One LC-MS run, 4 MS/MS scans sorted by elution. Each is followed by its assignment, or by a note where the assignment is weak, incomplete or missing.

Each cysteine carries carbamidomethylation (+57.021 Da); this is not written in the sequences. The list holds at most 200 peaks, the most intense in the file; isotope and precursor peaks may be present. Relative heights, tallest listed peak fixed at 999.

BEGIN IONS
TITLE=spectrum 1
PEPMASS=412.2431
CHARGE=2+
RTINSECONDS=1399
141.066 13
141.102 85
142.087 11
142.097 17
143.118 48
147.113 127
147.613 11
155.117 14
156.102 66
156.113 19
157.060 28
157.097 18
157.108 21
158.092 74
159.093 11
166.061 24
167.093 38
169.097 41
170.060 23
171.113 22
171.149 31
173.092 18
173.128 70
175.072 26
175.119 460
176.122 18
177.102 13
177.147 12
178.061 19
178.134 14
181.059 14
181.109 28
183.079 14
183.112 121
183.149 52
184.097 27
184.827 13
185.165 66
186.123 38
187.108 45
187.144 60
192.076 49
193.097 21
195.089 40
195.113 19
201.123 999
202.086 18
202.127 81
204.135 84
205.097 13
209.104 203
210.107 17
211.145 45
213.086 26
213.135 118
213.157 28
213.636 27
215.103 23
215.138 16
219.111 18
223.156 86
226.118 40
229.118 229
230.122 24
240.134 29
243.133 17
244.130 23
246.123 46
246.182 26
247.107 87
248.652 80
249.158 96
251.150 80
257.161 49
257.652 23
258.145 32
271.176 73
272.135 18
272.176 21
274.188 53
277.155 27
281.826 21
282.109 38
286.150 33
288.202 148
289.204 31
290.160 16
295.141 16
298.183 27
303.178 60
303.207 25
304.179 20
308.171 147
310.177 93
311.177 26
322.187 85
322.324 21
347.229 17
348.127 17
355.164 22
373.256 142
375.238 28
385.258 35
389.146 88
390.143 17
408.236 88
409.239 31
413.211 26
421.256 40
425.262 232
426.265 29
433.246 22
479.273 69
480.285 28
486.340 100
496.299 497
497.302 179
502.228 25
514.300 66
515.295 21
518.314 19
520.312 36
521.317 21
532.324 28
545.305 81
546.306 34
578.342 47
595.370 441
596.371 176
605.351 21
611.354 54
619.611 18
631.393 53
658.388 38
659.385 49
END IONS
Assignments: y1 = 175.119, y2 = 288.202, y3 = 425.262, y4 = 496.299, y4^2+ = 248.652, y5 = 595.370, y5^2+ = 298.183, b2 = 229.118, y1-H2O = 157.108, y1-NH3 = 158.092, y2-NH3 = 271.176, y3-NH3 = 408.236, y4-NH3 = 479.273, y5-NH3 = 578.342, b3-H2O = 310.177, a2 = 201.123, int. VA-CO = 143.118, int. VA = 171.113, int. AH-CO = 181.109, int. AH = 209.104, int. HI-CO = 223.156, int. HI = 251.150, int. VAH = 308.171, int. AHI = 322.187, int. LVAH = 421.256, y1 iso1 = 176.122, a2 iso1 = 202.127, int. AH iso1 = 210.107, b2 iso1 = 230.122, y2 iso1 = 289.204, b3-H2O iso1 = 311.177, y3-NH3 iso1 = 409.239, y3 iso1 = 426.265, y4 iso1 = 497.302, y5 iso1 = 596.371
Shortlist:
1) DLVAHIR [strong, 95%]
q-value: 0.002 | Protein match: Methylenetetrahydrofolate reductase 1 (MMYC01_204394, A0A175W7M4) | Observed mass: 822.472 Da | Order taken from the database: D1-L2

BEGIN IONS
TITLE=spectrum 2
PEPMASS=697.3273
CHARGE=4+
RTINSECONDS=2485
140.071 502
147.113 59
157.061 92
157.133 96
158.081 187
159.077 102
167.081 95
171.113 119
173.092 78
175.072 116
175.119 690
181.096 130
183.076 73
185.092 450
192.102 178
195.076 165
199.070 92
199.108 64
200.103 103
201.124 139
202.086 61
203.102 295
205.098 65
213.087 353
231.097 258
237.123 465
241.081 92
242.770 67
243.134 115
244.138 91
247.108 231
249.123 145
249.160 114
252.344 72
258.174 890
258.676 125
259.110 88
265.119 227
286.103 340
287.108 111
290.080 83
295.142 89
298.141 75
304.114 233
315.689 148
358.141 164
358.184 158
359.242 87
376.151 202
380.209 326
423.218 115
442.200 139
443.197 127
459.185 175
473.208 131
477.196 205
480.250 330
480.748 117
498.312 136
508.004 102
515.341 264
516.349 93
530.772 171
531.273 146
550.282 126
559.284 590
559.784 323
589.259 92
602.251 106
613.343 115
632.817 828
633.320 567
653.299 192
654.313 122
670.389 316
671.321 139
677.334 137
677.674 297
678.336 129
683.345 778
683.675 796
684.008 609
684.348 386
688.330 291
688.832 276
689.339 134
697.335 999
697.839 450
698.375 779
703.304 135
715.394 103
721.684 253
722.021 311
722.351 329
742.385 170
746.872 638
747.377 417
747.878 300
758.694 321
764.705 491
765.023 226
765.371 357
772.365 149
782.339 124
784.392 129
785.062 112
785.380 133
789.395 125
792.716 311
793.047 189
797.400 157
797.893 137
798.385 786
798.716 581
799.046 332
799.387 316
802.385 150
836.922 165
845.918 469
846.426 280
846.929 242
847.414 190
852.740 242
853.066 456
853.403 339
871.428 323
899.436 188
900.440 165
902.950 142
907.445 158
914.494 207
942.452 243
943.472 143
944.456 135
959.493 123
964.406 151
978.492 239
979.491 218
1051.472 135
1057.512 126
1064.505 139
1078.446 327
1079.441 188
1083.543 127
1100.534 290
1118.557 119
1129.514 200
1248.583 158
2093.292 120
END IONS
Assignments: y1 = 175.119, y4 = 515.341, y4^2+ = 258.174, y5^2+ = 315.689, y6^2+ = 380.209, y8 = 959.493, y8^2+ = 480.250, y9^2+ = 530.772, y10^2+ = 559.284, y11^2+ = 632.817, y13^2+ = 746.872, y14^2+ = 797.400, y15^2+ = 845.918, y16^2+ = 902.950, y18^3+ = 683.345, y19^3+ = 721.684, y20^3+ = 764.705, y21^3+ = 798.385, y22^3+ = 852.740, b2 = 231.097, y4-NH3 = 498.312, y5-NH3 = 613.343, y6-NH3 = 742.385, y7-NH3 = 871.428, y8-NH3 = 942.452, y10-NH3 = 1100.534, y10-H2O^2+ = 550.282, y12-H2O^2+ = 688.330, y15-H2O^2+ = 836.922, b2-H2O = 213.087, b3-H2O = 376.151, b4-H2O = 477.196, b8-H2O = 964.406, b9-H2O = 1078.446, a2 = 203.102, int. GT = 159.077, int. PT-CO = 171.113, int. TA = 173.092, int. PT-H2O = 181.096, int. PT = 199.108, int. TV = 201.124, int. FG = 205.098, int. TY-CO = 237.123, int. TY-H2O = 247.108, int. TY = 265.119, int. SRN = 358.184, int. DSRN = 473.208, y4^2+ iso1 = 258.676, y8^2+ iso1 = 480.748, y4 iso1 = 516.349, y9^2+ iso1 = 531.273, y10^2+ iso1 = 559.784, y11^2+ iso1 = 633.320, y18^3+ iso1 = 683.675, y18^3+ iso2 = 684.008, y18^3+ iso3 = 684.348, y12-H2O^2+ iso1 = 688.832, y12-H2O^2+ iso2 = 689.339, y19^3+ iso1 = 722.021, y19^3+ iso2 = 722.351, y13^2+ iso1 = 747.377, y13^2+ iso2 = 747.878, y21^3+ iso1 = 798.716, y21^3+ iso2 = 799.046, y21^3+ iso3 = 799.387, y15^2+ iso1 = 846.426, y15^2+ iso2 = 846.929, b9-H2O iso1 = 1079.441
Shortlist:
1) ETYTEDSRNPTVEFGTAEEDALRR [very strong, 99%]
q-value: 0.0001 | Protein match: CCA tRNA nucleotidyltransferase, mitochondrial (MMYC01_205244, A0A175W1M1) | Observed mass: 2785.280 Da | Order taken from the database: E1-T2, S7-R8, V12-E13, A17-E18, A21-R23

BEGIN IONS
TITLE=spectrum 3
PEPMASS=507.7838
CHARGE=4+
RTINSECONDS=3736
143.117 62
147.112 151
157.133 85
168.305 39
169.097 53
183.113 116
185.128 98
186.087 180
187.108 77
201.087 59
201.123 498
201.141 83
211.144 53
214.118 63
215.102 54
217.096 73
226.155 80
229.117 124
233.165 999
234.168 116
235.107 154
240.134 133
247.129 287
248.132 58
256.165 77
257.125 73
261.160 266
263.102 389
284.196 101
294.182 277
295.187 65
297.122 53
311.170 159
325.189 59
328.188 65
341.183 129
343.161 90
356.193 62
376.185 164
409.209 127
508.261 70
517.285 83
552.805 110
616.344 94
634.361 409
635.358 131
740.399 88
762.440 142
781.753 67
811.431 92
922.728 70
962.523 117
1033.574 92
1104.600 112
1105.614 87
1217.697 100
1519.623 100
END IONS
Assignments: y1 = 147.112, y2 = 294.182, y3 = 409.209, y5 = 634.361, y6 = 762.440, y8 = 962.523, y9 = 1033.574, y9^2+ = 517.285, y10 = 1104.600, y10^2+ = 552.805, y11 = 1217.697, b4 = 343.161, b9 = 811.431, y5-H2O = 616.344, int. AAA = 214.118, int. IAA = 256.165, int. ANA = 257.125, int. AVI = 284.196, int. VDL = 328.188, int. PKD = 341.183, int. ANAV = 356.193, y2 iso1 = 295.187
Shortlist:
1) GAVDLANAVIAAAEKPKDFK [very strong, 99%]
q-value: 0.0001 | Protein match: C-1-tetrahydrofolate synthase, cytoplasmic (MMYC01_207538, A0A175VYW0) | Observed mass: 2027.106 Da | Order taken from the database: G1-D4, L5-V9, A13-E14, P16-K17

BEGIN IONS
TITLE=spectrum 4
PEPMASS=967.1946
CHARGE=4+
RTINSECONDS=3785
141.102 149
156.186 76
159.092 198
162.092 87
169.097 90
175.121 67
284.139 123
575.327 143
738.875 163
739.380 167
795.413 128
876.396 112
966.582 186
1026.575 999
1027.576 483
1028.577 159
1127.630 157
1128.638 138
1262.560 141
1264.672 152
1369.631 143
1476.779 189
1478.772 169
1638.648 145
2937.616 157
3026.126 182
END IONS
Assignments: y1 = 175.121, y4 = 575.327, y8 = 1026.575, y9 = 1127.630, y10 = 1264.672, y12 = 1476.779, y12^2+ = 738.875, b2 = 169.097, a2 = 141.102, int. PW = 284.139, Imm-W = 159.092, y12^2+ iso1 = 739.380, y8 iso1 = 1027.576, y8 iso2 = 1028.577, y9 iso1 = 1128.638
Shortlist:
1) APWSMDDNLVHCSYEAGVLEDPDHTPPKELWTR [weak, 60%]
2) something else [weak, 40%]
Observed mass: 3864.749 Da

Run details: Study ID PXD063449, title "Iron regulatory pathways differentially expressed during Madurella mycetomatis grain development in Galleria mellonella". The sample is from Madurella mycetomatis. Sample conditions: strain: MM55; material: mycelia; treatment: iron limitation; time: 7 days; medium: iron-deplete yeast nitrogen base with glucose and glutamine, pH 6.5; extract: SDS lysate, FASP tryptic digest. Protease used: trypsin. Mass spectrometer: Q Exactive. Fragmentation method: HCD.